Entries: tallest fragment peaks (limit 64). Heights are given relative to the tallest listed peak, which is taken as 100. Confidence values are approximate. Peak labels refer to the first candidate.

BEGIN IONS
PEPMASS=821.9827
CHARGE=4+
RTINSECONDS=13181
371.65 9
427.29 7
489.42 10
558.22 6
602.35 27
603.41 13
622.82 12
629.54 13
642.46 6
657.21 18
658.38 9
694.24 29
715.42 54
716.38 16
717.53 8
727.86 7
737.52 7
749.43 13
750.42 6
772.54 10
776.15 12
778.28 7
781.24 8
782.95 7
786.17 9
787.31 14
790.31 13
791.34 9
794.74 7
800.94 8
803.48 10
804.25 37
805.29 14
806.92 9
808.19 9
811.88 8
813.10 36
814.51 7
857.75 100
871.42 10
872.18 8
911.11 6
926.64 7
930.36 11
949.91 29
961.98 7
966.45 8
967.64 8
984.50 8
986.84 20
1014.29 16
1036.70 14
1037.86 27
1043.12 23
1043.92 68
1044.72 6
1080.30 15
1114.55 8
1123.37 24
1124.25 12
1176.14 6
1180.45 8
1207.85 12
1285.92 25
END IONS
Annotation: y5 871.42, y8^2 629.54, y11^2 930.36, y12^2 986.84, y15^2 1123.37, y15^3 749.43, y18^2 1285.92, y18^3 857.75, b3 489.42, b4 602.35, b5 715.42, b18^2 1207.85, b22^3 1037.86, b4 iso1 603.41, b5 iso1 716.38
Ranked matches:
1. [TMT6plex]-GTTLIPN[Deamidated]LSSVLK[TMT6plex]DETVWEK[TMT6plex]PLR [moderate, 75%]
2. [TMT6plex]-GTTLIPNLSSVLK[TMT6plex]DETVWEK[TMT6plex]PLR as its M+1 isotope [very weak, 10%]
Precursor neutral mass: 3283.902 Da

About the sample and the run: The origin of the sample is Rattus norvegicus. Recorded for this sample: strain: Han Wistar (RjHan:WI); time: 12 weeks on diet; diet: CDAA and CSAA animals mixed in one TMT plex. The digestion used trypsin. Run on Orbitrap Fusion Lumos, fragmented with CID. Fragment tolerance: 0.5 m/z.